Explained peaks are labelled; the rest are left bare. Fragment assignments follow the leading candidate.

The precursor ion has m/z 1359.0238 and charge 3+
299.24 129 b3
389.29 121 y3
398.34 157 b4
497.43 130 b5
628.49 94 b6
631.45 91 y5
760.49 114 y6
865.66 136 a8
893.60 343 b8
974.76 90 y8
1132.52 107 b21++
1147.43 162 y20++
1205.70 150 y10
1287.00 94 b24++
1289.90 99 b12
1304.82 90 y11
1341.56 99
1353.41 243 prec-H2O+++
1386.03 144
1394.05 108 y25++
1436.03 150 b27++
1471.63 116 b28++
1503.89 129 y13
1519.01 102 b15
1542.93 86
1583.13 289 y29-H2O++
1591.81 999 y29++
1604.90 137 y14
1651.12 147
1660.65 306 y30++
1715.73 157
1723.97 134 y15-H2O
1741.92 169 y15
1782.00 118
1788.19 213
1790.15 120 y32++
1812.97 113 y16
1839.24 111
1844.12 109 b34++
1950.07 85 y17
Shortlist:
#1 AQVVVMQHPSVITAGYTPVFHAHTAQVAC[+57.0215]TIEEINQK: 99%
Formula: C180H284N50O54S2 | Error: +1.0 ppm | Matched intensity: 83% | Backbone bonds with an ion: 21 of 36 | Measured neutral mass: 4074.050 Da | Order taken from the database: A1-V3, P9-I12, T13-G15, Y16-T17, P18-F20, A25-Q26, T30-I31, E33-I34, N35-K37

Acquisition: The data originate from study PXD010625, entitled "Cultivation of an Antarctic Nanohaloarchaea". Conditions of this sample: run type: fraction series; organism: Candidatus Nanohaloarchaeum antarcticus with Halorubrum lacusprofundi (enrichment co-culture); material: cells (whole cell protein extract); extract: SDS-PAGE gel slice, in-gel trypsin digest; fraction: gel slice 52-95 kDa. Cleaved with trypsin. The measurements were made on Orbitrap Fusion Lumos. Low-resolution MS/MS; allow 0.5 m/z on fragment masses.